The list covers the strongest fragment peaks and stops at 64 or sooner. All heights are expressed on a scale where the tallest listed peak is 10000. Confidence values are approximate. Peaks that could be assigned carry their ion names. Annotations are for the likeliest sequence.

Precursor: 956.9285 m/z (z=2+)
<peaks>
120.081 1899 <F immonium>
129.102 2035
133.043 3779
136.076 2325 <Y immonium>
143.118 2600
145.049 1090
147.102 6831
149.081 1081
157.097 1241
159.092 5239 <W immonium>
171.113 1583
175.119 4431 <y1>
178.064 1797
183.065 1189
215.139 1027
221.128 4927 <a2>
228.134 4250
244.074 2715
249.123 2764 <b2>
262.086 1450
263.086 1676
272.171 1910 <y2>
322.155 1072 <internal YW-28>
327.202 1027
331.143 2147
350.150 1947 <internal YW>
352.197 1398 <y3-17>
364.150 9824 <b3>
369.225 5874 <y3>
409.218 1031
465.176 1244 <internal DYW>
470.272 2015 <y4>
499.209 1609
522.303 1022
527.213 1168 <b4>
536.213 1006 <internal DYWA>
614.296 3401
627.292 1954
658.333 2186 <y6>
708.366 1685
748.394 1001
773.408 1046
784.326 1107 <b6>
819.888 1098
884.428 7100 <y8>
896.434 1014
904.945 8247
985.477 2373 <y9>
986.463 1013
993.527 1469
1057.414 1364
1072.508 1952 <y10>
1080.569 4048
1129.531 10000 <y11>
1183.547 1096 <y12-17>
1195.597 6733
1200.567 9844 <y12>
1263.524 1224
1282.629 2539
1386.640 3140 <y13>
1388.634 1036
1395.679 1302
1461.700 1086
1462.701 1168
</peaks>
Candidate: TFDYWAGSTPEGMTPPR, probability 99%
Modifications: none
Theoretical neutral mass: 1911.8461 Da
Protein: EF-hand domain-containing protein (CHLRE_16g652400v5, A0A2K3CSY2)
Location: 1910-1926
Measured neutral mass: 1911.842 Da
Order taken from the database: T1-F2, P10-E11, G12-M13

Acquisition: The sample originates from Chlamydomonas reinhardtii. Conditions of this sample: strain: 21gr (CC-1690, mt+); genotype: wild type; material: cilia. Digestion was done with trypsin. Setup: Q Exactive HF, HCD.